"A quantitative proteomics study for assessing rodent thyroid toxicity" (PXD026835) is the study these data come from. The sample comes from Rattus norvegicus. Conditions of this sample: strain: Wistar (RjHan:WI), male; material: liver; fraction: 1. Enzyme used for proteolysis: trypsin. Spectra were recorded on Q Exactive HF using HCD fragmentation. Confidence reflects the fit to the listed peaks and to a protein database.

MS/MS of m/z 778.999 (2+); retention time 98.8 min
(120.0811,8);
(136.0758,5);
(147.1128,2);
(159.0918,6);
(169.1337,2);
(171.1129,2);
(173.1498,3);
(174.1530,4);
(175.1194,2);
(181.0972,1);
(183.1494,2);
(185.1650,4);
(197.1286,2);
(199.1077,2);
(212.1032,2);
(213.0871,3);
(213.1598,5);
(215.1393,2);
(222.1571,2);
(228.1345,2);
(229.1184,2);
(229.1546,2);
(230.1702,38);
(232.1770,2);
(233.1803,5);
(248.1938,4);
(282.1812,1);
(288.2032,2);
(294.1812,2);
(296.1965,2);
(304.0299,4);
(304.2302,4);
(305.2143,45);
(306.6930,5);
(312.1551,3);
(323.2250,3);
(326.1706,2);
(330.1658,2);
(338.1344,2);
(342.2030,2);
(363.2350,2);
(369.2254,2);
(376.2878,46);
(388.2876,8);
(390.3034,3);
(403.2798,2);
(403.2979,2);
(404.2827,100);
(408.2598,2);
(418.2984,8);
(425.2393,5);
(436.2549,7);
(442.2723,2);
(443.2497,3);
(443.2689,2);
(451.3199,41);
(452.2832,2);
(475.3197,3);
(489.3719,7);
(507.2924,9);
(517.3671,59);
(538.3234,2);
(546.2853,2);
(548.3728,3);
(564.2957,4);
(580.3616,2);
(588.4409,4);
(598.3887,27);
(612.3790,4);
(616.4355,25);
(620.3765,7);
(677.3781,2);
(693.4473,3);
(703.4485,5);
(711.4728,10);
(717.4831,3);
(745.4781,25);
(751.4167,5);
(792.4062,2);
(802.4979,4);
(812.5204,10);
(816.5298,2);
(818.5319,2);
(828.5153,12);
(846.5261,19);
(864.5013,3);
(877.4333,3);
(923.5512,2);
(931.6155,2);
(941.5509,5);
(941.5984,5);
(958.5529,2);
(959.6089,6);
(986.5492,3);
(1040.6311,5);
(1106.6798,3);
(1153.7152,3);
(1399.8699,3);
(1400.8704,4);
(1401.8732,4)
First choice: (+304.21)-VIVETLFK(+304.21)
Match confidence: 99%
Modifications: a TMTpro tag on the N-terminus and a TMTpro tag on K8
Elemental formula: C62[13C]14H127N11[15N]4O18
Calculated monoisotopic mass: 1555.9835 Da
Backbone bonds with an ion: 7 of 7
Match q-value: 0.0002
Residues whose order the peaks leave open: none
Ions assigned: y1 (451.3199); y2 (598.3887); y3 (711.4728); y4 (812.5204); y6 (1040.6311); y7 (1153.7152); b1 (404.2827); b2 (517.3671); b3 (616.4355); b4 (745.4781); b5 (846.5261); b6 (959.6089); b7 (1106.6798); y5-18 (923.5512); b5-18 (828.5153); b6-18 (941.5984); a1 (376.2878); a2 (489.3719); a3 (588.4409); a4 (717.4831); a5 (818.5319); a6 (931.6155); internal-IV-28 (185.1650); internal-TL-18 (197.1286); internal-IV (213.1598); internal-TL (215.1393); internal-VE (229.1184); internal-VET-18 (312.1551); internal-VET (330.1658); internal-IVE (342.2030); internal-IVET (443.2497); imm F (120.0811); cleaved tag (305.2143)